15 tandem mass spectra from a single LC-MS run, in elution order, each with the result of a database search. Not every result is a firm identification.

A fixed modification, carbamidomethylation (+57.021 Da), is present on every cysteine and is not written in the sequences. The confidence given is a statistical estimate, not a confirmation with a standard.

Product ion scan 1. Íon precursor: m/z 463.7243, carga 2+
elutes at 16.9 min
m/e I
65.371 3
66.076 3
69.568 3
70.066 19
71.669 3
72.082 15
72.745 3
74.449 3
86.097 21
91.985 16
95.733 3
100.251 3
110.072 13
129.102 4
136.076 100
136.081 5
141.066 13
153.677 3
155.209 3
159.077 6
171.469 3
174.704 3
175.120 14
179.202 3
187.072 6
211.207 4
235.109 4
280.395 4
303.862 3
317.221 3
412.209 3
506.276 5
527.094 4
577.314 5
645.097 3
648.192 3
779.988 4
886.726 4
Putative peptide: ADYALSMR
Confidence: moderate
What each peak is: imm L/I 86.097, imm Y 136.076, a2 159.077, y1 175.120, b2 187.072, internal YA 235.109, y4 506.276, y5 577.314

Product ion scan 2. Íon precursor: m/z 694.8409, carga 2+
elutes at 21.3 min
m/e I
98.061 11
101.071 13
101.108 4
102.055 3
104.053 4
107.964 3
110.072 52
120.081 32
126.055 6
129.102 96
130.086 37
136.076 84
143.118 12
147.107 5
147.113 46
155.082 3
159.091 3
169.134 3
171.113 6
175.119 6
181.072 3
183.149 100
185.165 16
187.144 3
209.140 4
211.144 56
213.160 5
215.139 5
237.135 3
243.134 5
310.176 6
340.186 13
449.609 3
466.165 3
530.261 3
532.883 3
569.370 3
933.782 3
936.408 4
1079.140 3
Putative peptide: IPLEYQDGYYK
Confidence: weak
What each peak is: imm Q 101.071, imm K 101.108, imm E 102.055, y1-H2O 129.102, y1-NH3 130.086, imm Y 136.076, y1 147.113, a2 183.149, b2 211.144, internal LE-CO 215.139, internal LE 243.134, y2 310.176, internal PLE 340.186, y4 530.261, y7 936.408

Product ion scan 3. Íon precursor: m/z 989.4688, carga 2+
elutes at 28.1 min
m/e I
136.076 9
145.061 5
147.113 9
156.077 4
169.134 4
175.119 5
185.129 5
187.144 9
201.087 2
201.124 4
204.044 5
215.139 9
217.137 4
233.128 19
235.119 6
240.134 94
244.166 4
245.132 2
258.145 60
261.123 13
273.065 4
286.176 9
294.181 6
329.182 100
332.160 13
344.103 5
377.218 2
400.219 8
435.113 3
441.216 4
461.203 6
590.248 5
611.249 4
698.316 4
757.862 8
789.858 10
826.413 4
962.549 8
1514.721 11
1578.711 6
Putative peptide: no confident match

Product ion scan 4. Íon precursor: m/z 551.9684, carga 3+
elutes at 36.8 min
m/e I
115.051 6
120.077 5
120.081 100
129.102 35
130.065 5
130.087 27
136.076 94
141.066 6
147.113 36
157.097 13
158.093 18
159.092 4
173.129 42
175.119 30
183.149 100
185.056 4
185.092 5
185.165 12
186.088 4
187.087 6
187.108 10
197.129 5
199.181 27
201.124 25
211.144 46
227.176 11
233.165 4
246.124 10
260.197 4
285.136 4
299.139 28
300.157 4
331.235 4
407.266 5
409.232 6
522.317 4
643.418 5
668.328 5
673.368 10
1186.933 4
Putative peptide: ISPIVDNEIEHFLK
Confidence: strong
What each peak is: imm F 120.081, y1-H2O 129.102, y1-NH3 130.087, y1 147.113, a2 173.129, b2 201.124, y2 260.197, y3 407.266, internal PIVDNE 668.328, y5 673.368

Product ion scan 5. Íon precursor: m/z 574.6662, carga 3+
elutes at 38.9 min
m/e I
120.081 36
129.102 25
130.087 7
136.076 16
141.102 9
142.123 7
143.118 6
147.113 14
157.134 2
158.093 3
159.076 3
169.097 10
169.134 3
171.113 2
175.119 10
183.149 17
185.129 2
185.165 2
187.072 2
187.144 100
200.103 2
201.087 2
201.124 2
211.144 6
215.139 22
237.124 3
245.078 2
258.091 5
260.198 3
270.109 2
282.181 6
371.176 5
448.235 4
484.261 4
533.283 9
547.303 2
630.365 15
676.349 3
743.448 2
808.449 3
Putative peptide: TIAPIAQFHIPCLIK
Confidence: strong
What each peak is: imm F 120.081, y1-H2O 129.102, y1-NH3 130.087, internal AP-CO 141.102, y1 147.113, internal IA-CO 157.134, internal AP 169.097, internal PI-CO 183.149, internal IA 185.129, y3^2 187.144, internal AQ 200.103, internal PI 211.144, b2 215.139, internal PC 258.091, y2 260.198, internal IAP 282.181, internal IPC 371.176, internal IPCL 484.261, y5 630.365, y6 743.448

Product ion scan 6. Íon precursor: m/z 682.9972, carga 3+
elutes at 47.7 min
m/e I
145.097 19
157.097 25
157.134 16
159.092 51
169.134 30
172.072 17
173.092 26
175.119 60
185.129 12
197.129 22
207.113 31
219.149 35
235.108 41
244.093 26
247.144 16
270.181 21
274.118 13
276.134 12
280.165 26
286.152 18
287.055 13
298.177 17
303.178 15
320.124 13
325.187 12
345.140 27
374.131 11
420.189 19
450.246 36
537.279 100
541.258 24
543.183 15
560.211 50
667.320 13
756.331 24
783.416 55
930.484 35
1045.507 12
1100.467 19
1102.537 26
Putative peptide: unidentified

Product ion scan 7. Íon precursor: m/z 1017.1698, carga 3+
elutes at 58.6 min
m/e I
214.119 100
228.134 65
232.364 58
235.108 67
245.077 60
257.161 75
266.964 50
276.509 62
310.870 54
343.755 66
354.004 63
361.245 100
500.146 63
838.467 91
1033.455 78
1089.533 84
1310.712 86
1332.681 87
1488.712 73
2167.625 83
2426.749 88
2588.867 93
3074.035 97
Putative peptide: not identified

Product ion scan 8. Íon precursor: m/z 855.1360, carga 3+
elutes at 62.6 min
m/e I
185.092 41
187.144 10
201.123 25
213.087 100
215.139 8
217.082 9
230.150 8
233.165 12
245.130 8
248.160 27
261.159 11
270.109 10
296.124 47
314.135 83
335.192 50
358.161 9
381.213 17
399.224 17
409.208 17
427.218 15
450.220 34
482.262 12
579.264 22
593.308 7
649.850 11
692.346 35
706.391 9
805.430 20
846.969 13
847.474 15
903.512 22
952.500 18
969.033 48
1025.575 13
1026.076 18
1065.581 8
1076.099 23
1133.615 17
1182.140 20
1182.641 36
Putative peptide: none found

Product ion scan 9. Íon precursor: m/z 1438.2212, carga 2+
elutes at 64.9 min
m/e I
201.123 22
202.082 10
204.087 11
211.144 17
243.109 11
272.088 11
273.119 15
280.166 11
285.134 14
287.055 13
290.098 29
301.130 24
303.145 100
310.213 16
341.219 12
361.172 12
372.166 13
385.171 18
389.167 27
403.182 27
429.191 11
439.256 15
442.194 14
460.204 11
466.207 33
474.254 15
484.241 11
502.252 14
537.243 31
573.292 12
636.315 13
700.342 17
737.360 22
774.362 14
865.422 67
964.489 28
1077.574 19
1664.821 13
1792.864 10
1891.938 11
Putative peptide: LSSDVANSPIVESANQWLVGATVAYHF
Confidence: very strong
What each peak is: b2 201.123, internal NS 202.082, internal PI 211.144, internal NQ 243.109, internal SSD-H2O 272.088, internal ANS 273.119, y2-H2O 285.134, internal SSD 290.098, internal YH 301.130, y2 303.145, internal PIV 310.213, internal LVGA 341.219, internal AYH 372.166, b4-H2O 385.171, internal SSDV 389.167, b4 403.182, internal NQW 429.191, internal PIVE 439.256, y3 466.207, a5 474.254, b5-H2O 484.241, b5 502.252, y4 537.243, b6 573.292, y5 636.315, y6 737.360, b8 774.362, y8 865.422, y9 964.489, y10 1077.574, y16 1792.864, y17 1891.938

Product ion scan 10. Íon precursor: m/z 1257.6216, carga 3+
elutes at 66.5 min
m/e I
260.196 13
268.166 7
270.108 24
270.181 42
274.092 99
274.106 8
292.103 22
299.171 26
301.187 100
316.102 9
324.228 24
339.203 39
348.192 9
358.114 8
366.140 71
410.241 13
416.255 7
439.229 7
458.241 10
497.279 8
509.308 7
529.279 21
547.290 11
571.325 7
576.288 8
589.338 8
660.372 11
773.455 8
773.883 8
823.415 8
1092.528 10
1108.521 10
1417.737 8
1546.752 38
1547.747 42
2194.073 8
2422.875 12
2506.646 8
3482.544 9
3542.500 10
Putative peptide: AGISFLAIYDGSCFDPIQAVVPNNLNNYNDEVLK
Confidence: weak
What each peak is: y2 260.196, internal AVV 270.181, internal QAV 299.171, internal PIQ 339.203, internal ISF 348.192, internal PIQA 410.241, internal PNNL 439.229, b5-H2O 458.241, internal PIQAV 509.308, b6-H2O 571.325, b6 589.338, b7 660.372, b8 773.455, y13^2 773.883, y14^2 823.415, y9 1108.521, y13 1546.752, y27-NH3^2 1547.747

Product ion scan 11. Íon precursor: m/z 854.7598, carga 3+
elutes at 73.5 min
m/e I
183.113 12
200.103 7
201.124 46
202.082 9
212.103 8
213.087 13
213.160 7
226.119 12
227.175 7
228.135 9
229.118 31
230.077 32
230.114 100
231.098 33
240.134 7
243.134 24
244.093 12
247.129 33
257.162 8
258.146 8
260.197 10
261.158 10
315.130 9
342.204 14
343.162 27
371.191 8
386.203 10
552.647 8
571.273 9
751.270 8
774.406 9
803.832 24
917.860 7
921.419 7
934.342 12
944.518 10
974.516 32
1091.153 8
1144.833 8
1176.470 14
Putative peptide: LSCDDDEVIEVVTLSIQELEQK
Confidence: weak
What each peak is: b2-H2O 183.113, b2 201.124, y2-H2O 257.162, y2-NH3 258.146, internal EVI 342.204, internal IQE 371.191, y3-H2O 386.203, y6 774.406, b8 934.342, y8 974.516, b10 1176.470

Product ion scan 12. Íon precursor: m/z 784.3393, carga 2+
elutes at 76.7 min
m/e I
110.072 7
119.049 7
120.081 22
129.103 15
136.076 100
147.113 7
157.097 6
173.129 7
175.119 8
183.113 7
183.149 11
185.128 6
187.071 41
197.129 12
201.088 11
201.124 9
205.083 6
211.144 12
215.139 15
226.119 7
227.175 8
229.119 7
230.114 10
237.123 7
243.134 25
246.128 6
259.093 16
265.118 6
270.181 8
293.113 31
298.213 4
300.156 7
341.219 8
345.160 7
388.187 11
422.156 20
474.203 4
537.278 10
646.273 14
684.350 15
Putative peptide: [-17.0265]-QIYEEMCLAELEG
Confidence: weak
What each peak is: imm Y 136.076, y2-H2O 187.071, a2 197.129, y2 205.083, y3-H2O 300.156, internal CLA 345.160, b3 388.187, internal YEE 422.156, internal CLAE 474.203, b5 646.273

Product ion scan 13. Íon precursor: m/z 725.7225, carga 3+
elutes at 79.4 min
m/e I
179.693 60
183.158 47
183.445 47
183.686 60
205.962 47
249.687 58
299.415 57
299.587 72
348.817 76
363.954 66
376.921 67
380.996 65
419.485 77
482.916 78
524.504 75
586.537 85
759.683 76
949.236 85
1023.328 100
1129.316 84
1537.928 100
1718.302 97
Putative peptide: unknown

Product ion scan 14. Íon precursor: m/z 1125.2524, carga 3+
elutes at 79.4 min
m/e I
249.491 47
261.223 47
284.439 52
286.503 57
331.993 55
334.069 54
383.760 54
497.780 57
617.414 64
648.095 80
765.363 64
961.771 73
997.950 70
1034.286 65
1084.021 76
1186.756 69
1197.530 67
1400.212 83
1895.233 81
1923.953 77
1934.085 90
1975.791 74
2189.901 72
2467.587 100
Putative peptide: unknown

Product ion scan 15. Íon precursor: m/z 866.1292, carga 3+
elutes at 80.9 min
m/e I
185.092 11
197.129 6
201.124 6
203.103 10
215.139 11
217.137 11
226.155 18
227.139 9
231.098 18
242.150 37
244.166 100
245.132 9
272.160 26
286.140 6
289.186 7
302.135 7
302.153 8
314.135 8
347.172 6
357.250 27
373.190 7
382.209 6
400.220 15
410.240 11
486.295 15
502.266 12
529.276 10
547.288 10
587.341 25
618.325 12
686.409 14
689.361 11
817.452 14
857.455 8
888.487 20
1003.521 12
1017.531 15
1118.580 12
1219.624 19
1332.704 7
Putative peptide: unidentified

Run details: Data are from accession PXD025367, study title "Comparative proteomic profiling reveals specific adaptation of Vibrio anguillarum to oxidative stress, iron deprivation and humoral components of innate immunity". The material is from Vibrio anguillarum. The study examines how the fish pathogen Vibrio anguillarum adapts its proteome to conditions mimicking vibriosis: growth phase, oxidative stress, iron limitation and exposure to salmon serum (complement). Cell pellets and secretomes were profiled by label-free proteomics. The enzyme used for digestion was trypsin. Precursors were fragmented using HCD; instrument: Q Exactive.